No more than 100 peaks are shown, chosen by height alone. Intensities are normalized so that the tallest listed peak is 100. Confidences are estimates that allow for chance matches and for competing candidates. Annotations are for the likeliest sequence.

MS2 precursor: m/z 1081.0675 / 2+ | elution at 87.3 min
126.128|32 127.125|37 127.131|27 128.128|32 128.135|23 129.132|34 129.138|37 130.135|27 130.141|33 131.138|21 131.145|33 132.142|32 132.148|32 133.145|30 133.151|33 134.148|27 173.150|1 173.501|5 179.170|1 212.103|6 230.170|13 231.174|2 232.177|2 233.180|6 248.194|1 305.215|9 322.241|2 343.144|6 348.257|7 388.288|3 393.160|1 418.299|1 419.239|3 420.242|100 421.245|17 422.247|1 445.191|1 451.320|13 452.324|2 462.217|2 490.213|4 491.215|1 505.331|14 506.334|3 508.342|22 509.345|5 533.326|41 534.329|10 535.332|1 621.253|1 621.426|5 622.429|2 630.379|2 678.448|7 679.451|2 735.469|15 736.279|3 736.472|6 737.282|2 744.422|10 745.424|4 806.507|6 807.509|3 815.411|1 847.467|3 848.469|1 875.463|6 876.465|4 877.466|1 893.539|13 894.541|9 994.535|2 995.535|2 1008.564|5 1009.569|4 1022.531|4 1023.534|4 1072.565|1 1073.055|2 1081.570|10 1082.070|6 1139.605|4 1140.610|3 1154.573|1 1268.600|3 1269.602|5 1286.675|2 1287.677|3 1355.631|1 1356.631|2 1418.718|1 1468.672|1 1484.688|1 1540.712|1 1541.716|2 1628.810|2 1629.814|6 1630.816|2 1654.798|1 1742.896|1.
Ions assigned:
451.32 → y1 +K[TMTpro]
508.34 → y2 +G
621.43 → y3 +L
678.45 → y4 +G
735.47 → y5 +G
806.51 → y6 +A
893.54 → y7 +S
1008.56 → y8 +D
1139.61 → y9 +M
1286.68 → y10 +F
1628.81 → y13 +PNM
420.24 → b1 +[TMTpro]-D
533.33 → b2 +I
630.38 → b3 +P
744.42 → b4 +N
875.46 → b5 +M
1022.53 → b6 +F
1268.60 → b8 +MD
1355.63 → b9 +S
1540.71 → b12 +AGG
505.33 → a2
847.47 → a5
994.54 → a6
1072.57 → precursor-NH3²⁺
212.10 → int. PN
343.14 → int. PNM
393.16 → int. NMF
490.21 → int. PNMF
621.25 → int. PNMFM
736.28 → int. PNMFMD
305.22 → cleaved tag
126.13 → tag reporter
127.13 → tag reporter
127.13 → tag reporter
128.13 → tag reporter
128.14 → tag reporter
129.13 → tag reporter
129.14 → tag reporter
130.14 → tag reporter
130.14 → tag reporter
131.14 → tag reporter
131.15 → tag reporter
132.14 → tag reporter
132.15 → tag reporter
133.15 → tag reporter
133.15 → tag reporter
134.15 → tag reporter
421.25 → b1 iso1
422.25 → b1 iso2
452.32 → y1 iso1
491.22 → int. PNMF iso1
506.33 → a2 iso1
509.35 → y2 iso1
534.33 → b2 iso1
535.33 → b2 iso2
622.43 → y3 iso1
679.45 → y4 iso1
736.47 → y5 iso1
737.28 → int. PNMFMD iso1
745.42 → b4 iso1
807.51 → y6 iso1
848.47 → a5 iso1
876.47 → b5 iso1
877.47 → b5 iso2
894.54 → y7 iso1
995.54 → a6 iso1
1009.57 → y8 iso1
1023.53 → b6 iso1
1140.61 → y9 iso1
1287.68 → y10 iso1
1356.63 → b9 iso1
1541.72 → b12 iso1
Ranking: {"[TMTpro]-DIPNMFMDSAGGLGK[TMTpro]": 0.99}
Modified residues: a TMTpro tag on the N-terminus and a TMTpro tag on K15
Formula: C82[13C]14H155N19[15N]4O28S2
Monoisotopic mass: 2160.1204 Da
Share of listed intensity explained: 91%
Bond coverage: 14 of 14
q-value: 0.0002
Order taken from the database: none

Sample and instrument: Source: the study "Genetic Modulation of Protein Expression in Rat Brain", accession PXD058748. organism=Rattus norvegicus. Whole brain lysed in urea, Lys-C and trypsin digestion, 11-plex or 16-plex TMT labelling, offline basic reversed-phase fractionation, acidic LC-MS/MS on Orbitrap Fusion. Conditions of this sample: material: whole brain. Digested with trypsin. Instrument = Orbitrap Fusion; fragmentation = HCD.